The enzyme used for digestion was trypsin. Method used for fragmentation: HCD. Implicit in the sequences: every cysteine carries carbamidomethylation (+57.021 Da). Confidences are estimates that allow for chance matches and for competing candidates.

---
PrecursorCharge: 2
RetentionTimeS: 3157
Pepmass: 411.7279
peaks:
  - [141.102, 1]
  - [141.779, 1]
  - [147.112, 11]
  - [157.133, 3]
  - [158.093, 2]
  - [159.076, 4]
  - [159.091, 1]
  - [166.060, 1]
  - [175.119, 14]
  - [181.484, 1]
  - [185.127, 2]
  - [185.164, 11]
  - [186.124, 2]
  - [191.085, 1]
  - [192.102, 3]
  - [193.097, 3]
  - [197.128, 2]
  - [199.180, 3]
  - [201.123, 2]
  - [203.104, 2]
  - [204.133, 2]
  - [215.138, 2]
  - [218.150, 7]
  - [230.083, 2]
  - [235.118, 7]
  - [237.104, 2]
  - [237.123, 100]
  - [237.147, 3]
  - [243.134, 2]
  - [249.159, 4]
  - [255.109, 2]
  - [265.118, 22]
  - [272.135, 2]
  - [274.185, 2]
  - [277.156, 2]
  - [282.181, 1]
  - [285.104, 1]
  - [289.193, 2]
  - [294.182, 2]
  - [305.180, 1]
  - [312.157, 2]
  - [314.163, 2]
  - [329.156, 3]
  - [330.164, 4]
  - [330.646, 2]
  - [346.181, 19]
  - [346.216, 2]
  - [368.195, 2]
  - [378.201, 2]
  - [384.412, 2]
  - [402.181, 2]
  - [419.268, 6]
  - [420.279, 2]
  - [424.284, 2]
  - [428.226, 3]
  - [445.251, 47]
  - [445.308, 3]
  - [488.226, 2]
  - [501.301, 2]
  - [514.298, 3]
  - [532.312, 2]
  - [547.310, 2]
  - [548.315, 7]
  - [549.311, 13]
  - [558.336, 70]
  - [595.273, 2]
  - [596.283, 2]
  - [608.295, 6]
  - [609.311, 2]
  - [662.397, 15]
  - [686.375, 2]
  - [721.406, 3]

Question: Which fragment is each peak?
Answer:
m/z 175.119: y1 +R
m/z 346.181: y3 +GN
m/z 445.251: y4 +V
m/z 558.336: y5 +L
m/z 265.118: b2 +TY
m/z 378.201: b3 +L
m/z 158.093: y1-NH3
m/z 272.135: y2-NH3
m/z 329.156: y3-NH3
m/z 428.226: y4-NH3
m/z 237.123: a2
m/z 249.159: internal YL-CO
m/z 277.156: internal YL

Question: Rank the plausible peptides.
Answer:
  TYLVGNR: 0.99

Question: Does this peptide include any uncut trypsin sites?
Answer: None.

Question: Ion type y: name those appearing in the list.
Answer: y1, y3, y4 and y5.